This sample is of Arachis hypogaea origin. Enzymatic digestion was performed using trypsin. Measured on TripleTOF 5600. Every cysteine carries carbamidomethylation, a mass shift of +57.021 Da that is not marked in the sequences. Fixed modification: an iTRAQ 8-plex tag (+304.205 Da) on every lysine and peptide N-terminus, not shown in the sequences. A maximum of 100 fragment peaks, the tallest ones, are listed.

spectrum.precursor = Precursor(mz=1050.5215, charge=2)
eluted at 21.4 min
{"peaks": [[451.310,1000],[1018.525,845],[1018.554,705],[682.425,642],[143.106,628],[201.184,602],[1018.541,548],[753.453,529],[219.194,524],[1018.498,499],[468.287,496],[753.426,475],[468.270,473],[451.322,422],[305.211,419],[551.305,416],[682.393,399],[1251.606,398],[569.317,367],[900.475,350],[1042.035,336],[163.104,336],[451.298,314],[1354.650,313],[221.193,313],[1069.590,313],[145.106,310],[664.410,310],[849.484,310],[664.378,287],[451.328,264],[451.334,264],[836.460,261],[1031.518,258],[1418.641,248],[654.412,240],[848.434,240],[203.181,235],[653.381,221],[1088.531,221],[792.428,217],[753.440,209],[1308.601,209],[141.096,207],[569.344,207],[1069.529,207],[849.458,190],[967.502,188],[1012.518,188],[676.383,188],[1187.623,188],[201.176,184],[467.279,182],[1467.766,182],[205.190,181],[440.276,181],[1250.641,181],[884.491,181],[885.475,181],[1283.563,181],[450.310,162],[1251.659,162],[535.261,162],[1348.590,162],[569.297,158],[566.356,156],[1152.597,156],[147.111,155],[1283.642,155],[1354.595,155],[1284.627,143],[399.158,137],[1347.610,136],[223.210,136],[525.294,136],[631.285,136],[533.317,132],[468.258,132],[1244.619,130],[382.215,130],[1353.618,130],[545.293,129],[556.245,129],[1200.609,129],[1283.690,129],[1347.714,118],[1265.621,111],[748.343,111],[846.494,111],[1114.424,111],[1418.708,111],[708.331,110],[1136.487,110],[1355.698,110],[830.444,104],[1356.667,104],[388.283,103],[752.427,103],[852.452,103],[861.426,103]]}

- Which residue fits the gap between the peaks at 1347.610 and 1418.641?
  The gap amounts to 71.031; the matching residue is alanine (A) at residue mass 71.037.

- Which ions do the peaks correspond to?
  * 305.211 = intact tag
* 440.276 = a1
* 451.322 = y1
* 468.270 = b1
* 535.261 = y7++
* 551.305 = b2-H2O
* 566.356 = y2
* 569.317 = b2
* 654.412 = a3
* 664.410 = b3-H2O
* 682.393 = b3
* 753.440 = b4
* 792.428 = y4
* 849.458 = y5
* 900.475 = b5
* 967.502 = b6-CH4SO
* 1012.518 = y6
* 1018.525 = prec-CH4SO++
* 1031.518 = b6
* 1042.035 = prec-NH3++
* 1069.529 = y7
* 1088.531 = b7
* 1200.609 = y8
* 1244.619 = b9-CH4SO
* 1251.606 = b8
* 1308.601 = b9
* 1347.610 = y9
* 1354.650 = y10-CH4SO
* 1418.641 = y10

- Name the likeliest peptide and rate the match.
  YTIAM[Oxidation]MGYGPEDK (confidence 90%); or YTIAMM[Oxidation]GYGPEDK (confidence 10%)

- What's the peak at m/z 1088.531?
  Peak m/z 1088.531 -> b7: the first 7 residues (YTIAMMG), charge 1+.

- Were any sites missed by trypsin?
  Count: 0.

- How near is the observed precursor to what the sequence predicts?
  Referenced to the computed m/z of 1050.5337, the error is -11.6 ppm.